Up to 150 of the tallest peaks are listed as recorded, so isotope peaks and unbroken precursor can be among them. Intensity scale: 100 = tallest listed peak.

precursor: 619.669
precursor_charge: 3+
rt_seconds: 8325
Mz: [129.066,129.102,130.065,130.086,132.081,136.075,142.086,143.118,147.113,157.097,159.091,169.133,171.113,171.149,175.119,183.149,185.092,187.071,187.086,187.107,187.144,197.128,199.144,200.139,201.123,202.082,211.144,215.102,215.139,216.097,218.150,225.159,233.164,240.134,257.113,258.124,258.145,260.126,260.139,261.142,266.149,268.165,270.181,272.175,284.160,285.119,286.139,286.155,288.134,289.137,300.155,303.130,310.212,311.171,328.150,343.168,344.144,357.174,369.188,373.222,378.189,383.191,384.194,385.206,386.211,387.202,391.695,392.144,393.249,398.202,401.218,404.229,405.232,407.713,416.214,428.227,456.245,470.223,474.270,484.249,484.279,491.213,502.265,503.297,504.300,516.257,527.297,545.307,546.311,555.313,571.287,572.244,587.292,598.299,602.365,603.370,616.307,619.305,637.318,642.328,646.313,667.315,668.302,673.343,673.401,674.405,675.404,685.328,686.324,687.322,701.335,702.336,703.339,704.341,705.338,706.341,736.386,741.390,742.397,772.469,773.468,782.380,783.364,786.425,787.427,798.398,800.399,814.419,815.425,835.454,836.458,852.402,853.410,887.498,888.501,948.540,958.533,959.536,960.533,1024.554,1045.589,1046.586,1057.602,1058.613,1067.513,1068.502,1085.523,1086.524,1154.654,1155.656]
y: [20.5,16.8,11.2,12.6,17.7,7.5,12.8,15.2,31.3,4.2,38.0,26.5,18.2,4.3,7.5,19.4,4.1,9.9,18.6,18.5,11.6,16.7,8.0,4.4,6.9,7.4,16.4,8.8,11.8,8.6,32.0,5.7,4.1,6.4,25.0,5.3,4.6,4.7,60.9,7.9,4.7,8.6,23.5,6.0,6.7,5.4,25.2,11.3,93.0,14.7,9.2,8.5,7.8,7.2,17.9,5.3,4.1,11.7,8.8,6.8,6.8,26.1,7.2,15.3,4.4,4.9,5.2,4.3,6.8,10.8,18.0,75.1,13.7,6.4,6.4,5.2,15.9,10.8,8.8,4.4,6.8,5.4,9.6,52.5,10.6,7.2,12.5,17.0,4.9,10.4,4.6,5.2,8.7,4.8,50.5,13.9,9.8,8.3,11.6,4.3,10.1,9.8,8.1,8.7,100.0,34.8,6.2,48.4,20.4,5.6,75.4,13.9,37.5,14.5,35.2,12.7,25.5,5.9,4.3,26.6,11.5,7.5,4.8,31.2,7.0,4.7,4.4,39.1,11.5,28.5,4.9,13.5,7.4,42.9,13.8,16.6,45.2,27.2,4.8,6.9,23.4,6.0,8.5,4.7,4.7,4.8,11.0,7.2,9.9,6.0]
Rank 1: TWITNSPVADVAVVWAK
Confidence: confident
Other candidates: none close
Mods: none; Explained intensity: 63%; Backbone bonds with an ion: 15 of 16; From protein: Glutaryl-CoA dehydrogenase, mitochondrial (LOC127355965, A0A8C4NQ09); Organism: Dicentrarchus labrax; Order not shown by the fragments: T1-W2
Fragment matches: 129.102 is y1-H2O+ | 130.086 is y1-NH3+ | 143.118 is int. VA-CO | 147.113 is y1+ | 157.097 is int. SP-CO | 159.091 is Imm-W | 169.133 is int. PV-CO | 171.113 is int. VA | 171.149 is int. VV-CO | 185.092 is int. SP | 187.071 is int. AD | 187.107 is int. DV-CO | 187.144 is int. IT-CO | 197.128 is int. PV | 199.144 is int. VV | 200.139 is y2-H2O+ | 201.123 is y2-NH3+ | 202.082 is int. NS | 215.102 is int. DV | 215.139 is int. IT | 216.097 is int. TN | 218.150 is y2+ | 258.124 is int. WA | 260.139 is a2+ | 261.142 is a2+ isotope | 266.149 is int. SPV-H2O | 268.165 is int. PVA | 270.181 is int. VAV | 284.160 is int. SPV | 285.119 is int. TNS-H2O | 286.139 is int. VAD | 286.155 is int. VW | 288.134 is b2+ | 289.137 is b2+ isotope | 303.130 is int. TNS | 357.174 is int. ADVA | 373.222 is a3+ | 383.191 is int. PVAD | 384.194 is int. PVAD isotope | 385.206 is int. VADV | 386.211 is int. VADV isotope | 387.202 is y3-NH3+ | 398.202 is int. NSPV | 401.218 is b3+ | 404.229 is y3+ | 405.232 is y3+ isotope | 416.214 is int. ITNS | 474.270 is a4+ | 484.249 is b4-H2O+ | 502.265 is b4+ | 503.297 is y4+ | 504.300 is y4+ isotope | 598.299 is b5-H2O+ | 602.365 is y5+ | 603.370 is y5+ isotope | 616.307 is b5+ | 673.401 is y6+ | 674.405 is y6+ isotope | 675.404 is y6+ 2nd isotope | 685.328 is b6-H2O+ | 703.339 is b6+ | 704.341 is b6+ isotope | 772.469 is y7+ | 773.468 is y7+ isotope | 782.380 is b7-H2O+ | 783.364 is b7-NH3+ | 800.399 is b7+ | 887.498 is y8+ | 888.501 is y8+ isotope | 958.533 is y9+ | 959.536 is y9+ isotope | 960.533 is y9+ 2nd isotope | 1057.602 is y10+ | 1058.613 is y10+ isotope | 1067.513 is b10-H2O+ | 1068.502 is b10-NH3+ | 1085.523 is b10+ | 1086.524 is b10+ isotope | 1154.654 is y11+ | 1155.656 is y11+ isotope
Likely interfering peptide: RPDFANLPLVVEDFVK (3+, m/z 620.34): 369.188 is b3+ | 393.249 is y3+ | 516.257 is b4+ | 587.292 is b5+ | 637.318 is y5+ | 701.335 is b6+ | 736.386 is y6+ | 814.419 is b7+ | 835.454 is y7+ | 948.540 is y8+ | 1024.554 is b9+ | 1045.589 is y9+

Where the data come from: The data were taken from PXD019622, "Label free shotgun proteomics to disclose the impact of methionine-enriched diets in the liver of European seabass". Source species: Dicentrarchus labrax. Experimental condition: material: liver; time: 85 days of feeding. Protease: trypsin. The measurements were made on Q Exactive.